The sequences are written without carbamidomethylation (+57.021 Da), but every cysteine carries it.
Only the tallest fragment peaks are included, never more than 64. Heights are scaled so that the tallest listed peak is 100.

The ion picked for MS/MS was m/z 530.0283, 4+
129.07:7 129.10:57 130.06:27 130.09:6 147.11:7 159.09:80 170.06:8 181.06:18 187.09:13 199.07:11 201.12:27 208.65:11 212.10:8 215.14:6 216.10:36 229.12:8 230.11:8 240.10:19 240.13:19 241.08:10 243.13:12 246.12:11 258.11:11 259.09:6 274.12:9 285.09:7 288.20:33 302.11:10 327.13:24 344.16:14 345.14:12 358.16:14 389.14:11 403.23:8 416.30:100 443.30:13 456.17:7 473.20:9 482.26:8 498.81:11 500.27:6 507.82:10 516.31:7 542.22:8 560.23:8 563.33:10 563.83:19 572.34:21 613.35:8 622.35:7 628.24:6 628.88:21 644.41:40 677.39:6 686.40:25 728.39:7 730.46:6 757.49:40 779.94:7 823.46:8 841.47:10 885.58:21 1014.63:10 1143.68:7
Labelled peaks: 147.11: y(1) +K | 416.30: y(3) +IR | 208.65: y(3)(2+) | 644.41: y(5) +LD | 757.49: y(6) +L | 885.58: y(7) +K | 443.30: y(7)(2+) | 1014.63: y(8) +E | 507.82: y(8)(2+) | 1143.68: y(9) +E | 572.34: y(9)(2+) | 628.88: y(10)(2+) +L | 686.40: y(11)(2+) +D | 216.10: b(2) +SQ | 344.16: b(3) +Q | 473.20: b(4) +E | 560.23: b(5) +S | 129.10: y(1)-18 | 130.09: y(1)-17 | 498.81: y(8)-18(2+) | 563.33: y(9)-18(2+) | 677.39: y(11)-18(2+) | 199.07: b(2)-17 | 327.13: b(3)-17 | 456.17: b(4)-17 | 542.22: b(5)-18 | 201.12: int. DL-28 | 215.14: int. LE-28 | 229.12: int. DL | 230.11: int. QE-28 | 240.10: int. QE-18 | 241.08: int. EE-18 | 243.13: int. LE | 246.12: int. SW-28 | 258.11: int. QE | 259.09: int. EE | 274.12: int. SW | 302.11: int. WD | 345.14: int. QES | 358.16: int. DLE | 389.14: int. SWD | 500.27: int. LEEK | 159.09: immonium W
Best match: SQQESWDLEEKLLDIRK, 0.99
Chemical formula: C92H149N25O32
Matched intensity: 77%
From protein: Centromere protein H (CENPH, Q9H3R5)
Residues: 143-159
Species: Homo sapiens
Measured neutral mass: 2116.084 Da

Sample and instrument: Species sampled: Homo sapiens. Recorded for this sample: clinical group: histologically normal; time: fetal; material: ovary; extract: basic reversed-phase peptide fractionation; method: basic reversed-phase fractionation, LTQ Orbitrap Elite; fraction: 09. Proteins were proteolysed with trypsin. The fragmentation method was HCD.